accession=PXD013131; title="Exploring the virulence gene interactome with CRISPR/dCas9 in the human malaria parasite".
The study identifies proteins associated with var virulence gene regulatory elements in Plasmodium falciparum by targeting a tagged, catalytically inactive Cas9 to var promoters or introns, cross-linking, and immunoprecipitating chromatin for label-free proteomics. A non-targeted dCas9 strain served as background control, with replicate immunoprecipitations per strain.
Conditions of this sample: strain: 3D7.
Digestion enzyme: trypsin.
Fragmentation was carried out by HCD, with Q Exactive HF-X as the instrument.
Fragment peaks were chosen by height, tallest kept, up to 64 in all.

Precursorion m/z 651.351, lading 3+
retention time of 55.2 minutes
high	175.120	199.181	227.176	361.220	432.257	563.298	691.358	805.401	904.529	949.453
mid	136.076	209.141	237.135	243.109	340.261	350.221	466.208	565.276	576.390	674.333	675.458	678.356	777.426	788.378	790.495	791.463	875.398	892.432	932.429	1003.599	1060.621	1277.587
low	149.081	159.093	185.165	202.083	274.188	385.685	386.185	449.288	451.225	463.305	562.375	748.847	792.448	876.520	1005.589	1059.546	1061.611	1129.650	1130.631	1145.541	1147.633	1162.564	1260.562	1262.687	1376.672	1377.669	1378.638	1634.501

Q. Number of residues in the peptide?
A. It has 18 residues.

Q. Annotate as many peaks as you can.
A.
y4 432.257
y5 563.298
a2 199.181
y9 949.453
b8 904.529
b2 227.176
y6 691.358
y3 361.220
y1 175.120
y7 805.401
b9 1003.599
y9-NH3 932.429
int. VH 237.135
y8 892.432
int. IVH 350.221
b5 576.390
y6-NH3 674.333
b6 675.458
b3 340.261
b10 1060.621
int. NQ 243.109
y8-NH3 875.398
int. HVDN 466.208
y7-NH3 788.378
int. VH-CO 209.141
y12 1277.587
int. SN 202.083
y2 274.188
b11-NH3 1130.631
y14-NH3²⁺ 748.847
int. LIVH 463.305
b11-H2O 1129.650
int. IVHV 449.288
y11-NH3 1145.541
y11 1162.564
y12-NH3 1260.562
y13+i 1377.669
y13 1376.672

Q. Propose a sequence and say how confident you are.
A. ILIVHVDNVGSNQMASVR
Est. probability: 99%

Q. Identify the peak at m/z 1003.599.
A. The m/z 1003.599 peak is b9, meaning the first 9 residues (ILIVHVDNV), charge 1+.

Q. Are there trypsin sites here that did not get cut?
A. Count: 0.

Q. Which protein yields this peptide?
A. 60S acidic ribosomal protein P0 (PF3D7_1130200, Q8II61), residues 27 to 44.

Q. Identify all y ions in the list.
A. y1, y2, y3, y4, y5, y6, y7, y8, y9, y11, y12 and y13.